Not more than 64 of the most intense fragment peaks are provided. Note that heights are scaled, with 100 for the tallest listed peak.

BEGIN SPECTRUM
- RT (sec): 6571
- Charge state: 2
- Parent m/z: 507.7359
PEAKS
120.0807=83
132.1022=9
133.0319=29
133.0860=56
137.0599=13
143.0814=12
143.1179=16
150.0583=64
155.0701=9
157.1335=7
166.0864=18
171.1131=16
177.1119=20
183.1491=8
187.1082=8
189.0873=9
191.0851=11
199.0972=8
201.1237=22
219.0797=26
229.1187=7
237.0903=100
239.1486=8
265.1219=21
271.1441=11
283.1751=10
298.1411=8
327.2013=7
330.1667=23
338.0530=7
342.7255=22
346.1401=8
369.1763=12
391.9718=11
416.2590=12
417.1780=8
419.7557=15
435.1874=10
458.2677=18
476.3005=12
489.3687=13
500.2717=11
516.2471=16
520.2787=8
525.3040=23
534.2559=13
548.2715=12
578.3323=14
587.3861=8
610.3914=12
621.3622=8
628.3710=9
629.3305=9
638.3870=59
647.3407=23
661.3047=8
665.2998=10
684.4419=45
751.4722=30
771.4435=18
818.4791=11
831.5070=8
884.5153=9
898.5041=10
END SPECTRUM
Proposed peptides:
1. VAFSEIMSM, firm
Formula: C44H71N9O14S2
Calculated mass: 1013.4562 Da
Intensity explained: 34%
Cleavages seen: 5 of 8
Measured neutral mass: 1013.457 Da
Residues whose order the peaks leave open: V1-A2, F3-E5
Peak labels: 150.06 y1 | 237.09 y2 | 171.11 b2 | 534.26 b5 | 647.34 b6 | 219.08 y2-H2O | 516.25 b5-H2O | 629.33 b6-H2O | 143.12 a2 | 330.17 int(SEI) | 435.19 int(AFSE) | 120.08 immonium F

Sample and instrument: Organism of origin: Homo sapiens. Recorded for this sample: material: primary tumor tissue (colon); clinical group: colorectal adenocarcinoma; extract: HLA class I peptides (W6/32 immunoprecipitation). Note that the peptides were measured with no protease digestion. Instrument used: Orbitrap Ascend.